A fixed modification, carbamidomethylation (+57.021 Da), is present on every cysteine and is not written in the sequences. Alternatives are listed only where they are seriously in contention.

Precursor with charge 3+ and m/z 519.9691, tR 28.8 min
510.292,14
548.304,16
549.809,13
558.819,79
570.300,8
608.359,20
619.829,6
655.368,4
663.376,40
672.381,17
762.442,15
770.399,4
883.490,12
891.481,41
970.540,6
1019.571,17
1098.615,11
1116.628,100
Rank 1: TLQVPKETINSISK (99%)
Modifications: none | Formula: C68H120N18O23 | Monoisotopic mass: 1556.8774 Da | Mass error: +5.2 ppm | Backbone bonds with an ion: 7 of 13 | Measured neutral mass: 1556.885 Da
Assigned peaks:
| m/z | ion |
|---|---|
| 510.29 | y9++ |
| 548.30 | y5 |
| 549.81 | y10-H2O++ |
| 558.82 | y10++ |
| 608.36 | y11++ |
| 663.38 | y12-H2O++ |
| 672.38 | y12++ |
| 762.44 | y7 |
| 891.48 | y8 |
| 1019.57 | y9 |
| 1098.62 | y10-H2O |
| 1116.63 | y10 |

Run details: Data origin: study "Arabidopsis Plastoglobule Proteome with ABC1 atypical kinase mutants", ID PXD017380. Origin (species): Arabidopsis thaliana. Conditions of this sample: strain: Col-0; time: 2.5 weeks growth; medium: soil, 16 hour photoperiod. Digest: trypsin. Instrument = Q Exactive.